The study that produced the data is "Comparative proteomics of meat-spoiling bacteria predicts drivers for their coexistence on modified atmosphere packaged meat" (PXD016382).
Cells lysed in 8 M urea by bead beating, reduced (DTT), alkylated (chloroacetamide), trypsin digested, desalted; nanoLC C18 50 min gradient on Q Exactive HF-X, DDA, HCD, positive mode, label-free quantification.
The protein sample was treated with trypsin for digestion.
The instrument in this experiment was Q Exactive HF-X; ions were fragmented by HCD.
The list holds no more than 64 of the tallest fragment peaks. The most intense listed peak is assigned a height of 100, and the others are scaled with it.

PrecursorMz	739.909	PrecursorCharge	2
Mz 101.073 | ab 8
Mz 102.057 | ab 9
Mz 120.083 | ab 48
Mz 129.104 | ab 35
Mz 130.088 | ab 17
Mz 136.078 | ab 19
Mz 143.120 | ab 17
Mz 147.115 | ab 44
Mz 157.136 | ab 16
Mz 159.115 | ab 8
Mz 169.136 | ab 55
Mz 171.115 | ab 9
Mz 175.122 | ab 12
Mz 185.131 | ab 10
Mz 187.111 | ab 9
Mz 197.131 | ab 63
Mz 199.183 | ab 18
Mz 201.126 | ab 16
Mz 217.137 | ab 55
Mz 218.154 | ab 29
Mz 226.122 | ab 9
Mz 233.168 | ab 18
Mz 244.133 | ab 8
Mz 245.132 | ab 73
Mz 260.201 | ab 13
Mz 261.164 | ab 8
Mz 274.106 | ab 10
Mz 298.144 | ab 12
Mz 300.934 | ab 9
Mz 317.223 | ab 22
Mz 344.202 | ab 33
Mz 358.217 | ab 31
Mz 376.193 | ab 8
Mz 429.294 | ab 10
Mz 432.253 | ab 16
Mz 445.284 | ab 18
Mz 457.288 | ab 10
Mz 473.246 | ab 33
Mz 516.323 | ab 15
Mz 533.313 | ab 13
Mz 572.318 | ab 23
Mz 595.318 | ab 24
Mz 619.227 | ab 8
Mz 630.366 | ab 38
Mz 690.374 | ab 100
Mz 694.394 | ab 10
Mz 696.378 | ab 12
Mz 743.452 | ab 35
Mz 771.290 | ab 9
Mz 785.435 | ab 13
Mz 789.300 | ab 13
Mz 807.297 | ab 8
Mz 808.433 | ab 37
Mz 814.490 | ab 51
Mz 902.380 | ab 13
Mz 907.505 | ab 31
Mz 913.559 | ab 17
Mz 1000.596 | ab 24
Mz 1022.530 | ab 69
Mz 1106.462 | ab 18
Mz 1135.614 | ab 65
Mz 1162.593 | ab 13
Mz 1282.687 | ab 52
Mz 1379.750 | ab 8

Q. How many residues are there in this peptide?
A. Number of residues: 13.

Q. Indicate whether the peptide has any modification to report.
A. No, none to report.

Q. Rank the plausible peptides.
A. VPFLDVNVYDVAK
Confidence: 99%

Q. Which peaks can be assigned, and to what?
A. 120.083: F immonium | 129.104: y1-H2O | 130.088: y1-NH3 | 136.078: Y immonium | 143.120: internal-VA-CO | 147.115: y1 | 169.136: a2 | 171.115: internal-VA | 197.131: b2 | 201.126: y2-NH3 | 217.137: internal-PF-CO | 218.154: y2 | 233.168: internal-FL-CO | 245.132: internal-PF | 261.164: internal-FL | 317.223: y3 | 344.202: b3 | 358.217: internal-PFL | 376.193: internal-FLD | 429.294: a4 | 432.253: y4 | 457.288: b4 | 473.246: internal-PFLD | 572.318: b5 | 595.318: y5 | 690.374: y12++ | 694.394: y6 | 785.435: b7 | 808.433: y7 | 907.505: y8 | 1022.530: y9 | 1135.614: y10 | 1162.593: b10 | 1282.687: y11 | 1379.750: y12
Probable co-eluting peptide: SGETEDSTIADISVALNAGQIK [z=3] - 260.201: y2 | 274.106: b3 | 445.284: y4 | 516.323: y5 | 619.227: b6 | 630.366: y6 | 743.452: y7 | 814.490: y8 | 913.559: y9 | 1000.596: y10 | 1106.462: b11